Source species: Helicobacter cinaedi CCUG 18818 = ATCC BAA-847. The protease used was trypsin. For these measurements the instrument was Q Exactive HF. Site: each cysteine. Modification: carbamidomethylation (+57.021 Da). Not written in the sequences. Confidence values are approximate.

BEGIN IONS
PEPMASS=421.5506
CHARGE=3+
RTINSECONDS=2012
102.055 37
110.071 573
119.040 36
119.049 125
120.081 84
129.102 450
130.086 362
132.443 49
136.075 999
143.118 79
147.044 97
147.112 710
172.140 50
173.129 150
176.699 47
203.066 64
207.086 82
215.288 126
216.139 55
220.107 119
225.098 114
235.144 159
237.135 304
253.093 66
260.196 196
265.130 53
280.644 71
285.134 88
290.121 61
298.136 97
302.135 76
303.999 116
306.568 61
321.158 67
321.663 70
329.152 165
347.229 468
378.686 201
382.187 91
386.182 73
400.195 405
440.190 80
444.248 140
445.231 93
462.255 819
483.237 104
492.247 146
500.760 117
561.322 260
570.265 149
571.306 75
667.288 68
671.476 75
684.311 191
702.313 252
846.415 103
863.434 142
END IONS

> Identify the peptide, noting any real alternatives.
- YVHSTNVDSIK (99%)

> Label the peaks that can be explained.
H immonium = 110.07, y1-H2O = 129.10, y1-NH3 = 130.09, Y immonium = 136.08, y1 = 147.11, int(DS) = 203.07, int(HS-H2O) = 207.09, int(HS) = 225.10, a2 = 235.14, int(VH) = 237.14, y2 = 260.20, int(VDS) = 302.14, y3 = 347.23, b3-H2O = 382.19, b3 = 400.20, int(HSTN) = 440.19, y4-H2O = 444.25, y4-NH3 = 445.23, y4 = 462.26, y9-NH3++ = 492.25, y9++ = 500.76, y5 = 561.32, b5-H2O = 570.27, b6-H2O = 684.31, b6 = 702.31, y8-NH3 = 846.42, y8 = 863.43

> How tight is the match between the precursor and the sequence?
The error is -0.2 ppm relative to the theoretical m/z of 421.5507.

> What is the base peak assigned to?
The ion Y immonium accounts for m/z 136.075: the immonium ion of tyrosine.